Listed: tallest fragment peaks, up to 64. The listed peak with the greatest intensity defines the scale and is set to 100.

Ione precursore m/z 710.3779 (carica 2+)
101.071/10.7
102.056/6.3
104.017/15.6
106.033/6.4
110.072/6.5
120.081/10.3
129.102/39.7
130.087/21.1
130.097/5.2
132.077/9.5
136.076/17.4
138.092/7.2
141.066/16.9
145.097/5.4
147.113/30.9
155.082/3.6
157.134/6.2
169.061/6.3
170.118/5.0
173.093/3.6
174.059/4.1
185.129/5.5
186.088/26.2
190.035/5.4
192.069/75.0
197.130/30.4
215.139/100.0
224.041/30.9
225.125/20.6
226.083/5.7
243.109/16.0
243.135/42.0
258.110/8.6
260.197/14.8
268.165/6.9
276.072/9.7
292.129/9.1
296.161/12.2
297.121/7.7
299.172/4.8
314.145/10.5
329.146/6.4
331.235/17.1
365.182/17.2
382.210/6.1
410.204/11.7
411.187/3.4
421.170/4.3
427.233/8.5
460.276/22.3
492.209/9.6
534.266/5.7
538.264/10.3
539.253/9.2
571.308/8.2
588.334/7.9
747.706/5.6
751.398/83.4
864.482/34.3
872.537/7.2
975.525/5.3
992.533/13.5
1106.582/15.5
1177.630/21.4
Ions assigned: 101.07 [immonium Q], 102.06 [a1+], 129.10 [y1-H2O+], 130.09 [y1-NH3+], 136.08 [immonium Y], 147.11 [y1+], 157.13 [int. LA-CO], 185.13 [int. LA], 186.09 [int. AN], 215.14 [a2+], 225.13 [b2-H2O+], 243.11 [int. NQ], 243.14 [b2+], 258.11 [int. QE], 260.20 [y2+], 292.13 [int. YQ], 296.16 [b3-H2O+], 299.17 [int. LAN], 314.15 [int. ANQ], 329.15 [int. QEA], 331.24 [y3+], 410.20 [b4-H2O+], 411.19 [b4-NH3+], 421.17 [int. YQE], 427.23 [int. LANQ], 460.28 [y4+], 492.21 [int. YQEA], 538.26 [b5-H2O+], 571.31 [y5-NH3+], 588.33 [y5+], 751.40 [y6+], 864.48 [y7+], 992.53 [y8+], 1106.58 [y9+], 1177.63 [y10+]
Suggested sequence: ELANQIYQEALK [0.99]
PTMs: none
Theoretical neutral mass: 1418.7405 Da
Matched intensity: 67%
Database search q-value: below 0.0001
Protein match: DEAD-box ATP-dependent RNA helicase CshB (cshB, P54475)
Residues whose order the peaks leave open: E1-L2

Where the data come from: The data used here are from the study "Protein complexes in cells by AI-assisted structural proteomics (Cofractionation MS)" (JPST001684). Organism of origin: Bacillus subtilis subsp. subtilis str. 168. Recorded for this sample: strain: 168. The sample was digested using trypsin. These spectra were measured on Q Exactive.